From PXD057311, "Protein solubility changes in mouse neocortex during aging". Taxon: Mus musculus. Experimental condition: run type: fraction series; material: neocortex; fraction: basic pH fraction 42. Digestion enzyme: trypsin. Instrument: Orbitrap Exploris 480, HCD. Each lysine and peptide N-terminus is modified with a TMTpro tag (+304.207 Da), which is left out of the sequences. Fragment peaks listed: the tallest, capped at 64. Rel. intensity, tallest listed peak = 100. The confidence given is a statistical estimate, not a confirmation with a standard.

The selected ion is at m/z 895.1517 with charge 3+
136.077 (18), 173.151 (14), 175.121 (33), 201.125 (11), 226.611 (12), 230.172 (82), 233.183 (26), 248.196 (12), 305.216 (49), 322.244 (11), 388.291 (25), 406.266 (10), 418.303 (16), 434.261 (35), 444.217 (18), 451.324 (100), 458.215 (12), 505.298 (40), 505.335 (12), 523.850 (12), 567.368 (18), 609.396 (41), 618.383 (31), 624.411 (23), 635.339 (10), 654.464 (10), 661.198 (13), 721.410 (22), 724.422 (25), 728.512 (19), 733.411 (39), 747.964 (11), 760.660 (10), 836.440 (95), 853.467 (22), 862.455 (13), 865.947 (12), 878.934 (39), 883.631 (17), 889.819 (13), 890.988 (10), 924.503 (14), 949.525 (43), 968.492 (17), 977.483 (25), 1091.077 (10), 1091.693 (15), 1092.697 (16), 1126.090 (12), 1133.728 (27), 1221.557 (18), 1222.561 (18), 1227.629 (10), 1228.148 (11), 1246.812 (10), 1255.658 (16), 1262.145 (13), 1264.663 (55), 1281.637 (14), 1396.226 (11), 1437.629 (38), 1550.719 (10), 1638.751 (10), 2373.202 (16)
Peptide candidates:
1. EALDEDEDTDISYKK | 0.99
Modifications: only the fixed ones; Elemental formula: C98[13C]21H190N20[15N]6O42; Matched intensity: 36%; Bonds covered: 12 of 14; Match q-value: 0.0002; Precursor neutral mass: 2682.433 Da; Order not fixed by the main ion series: E7-D8, T9-D10
Assigned peaks:
136.077 18 immonium Y
173.151 14 ?
175.121 33 ?
201.125 11 ?
226.611 12 ?
230.172 82 ?
233.183 26 ?
248.196 12 ?
305.216 49 whole tag
322.244 11 ?
388.291 25 ?
406.266 10 a1
418.303 16 ?
434.261 35 b1
444.217 18 ?
451.324 100 y1
458.215 12 ?
505.298 40 b2
505.335 12 ?
523.850 12 y3^2
567.368 18 y4^2
609.396 41 ?
618.383 31 b3
624.411 23 ?
635.339 10 ?
654.464 10 ?
661.198 13 ?
721.410 22 ?
724.422 25 ?
728.512 19 ?
733.411 39 b4
747.964 11 ?
760.660 10 ?
836.440 95 ?
853.467 22 ?
862.455 13 b5
865.947 12 ?
878.934 39 ?
883.631 17 y2
889.819 13 ?
890.988 10 ?
924.503 14 ?
949.525 43 ?
968.492 17 ?
977.483 25 b6
1091.077 10 ?
1091.693 15 ?
1092.697 16 ?
1126.090 12 ?
1133.728 27 y4
1221.557 18 b8
1222.561 18 b8 iso1
1227.629 10 ?
1228.148 11 ?
1246.812 10 y5
1255.658 16 ?
1262.145 13 ?
1264.663 55 ?
1281.637 14 ?
1396.226 11 ?
1437.629 38 b10
1550.719 10 b11
1638.751 10 ?
2373.202 16 ?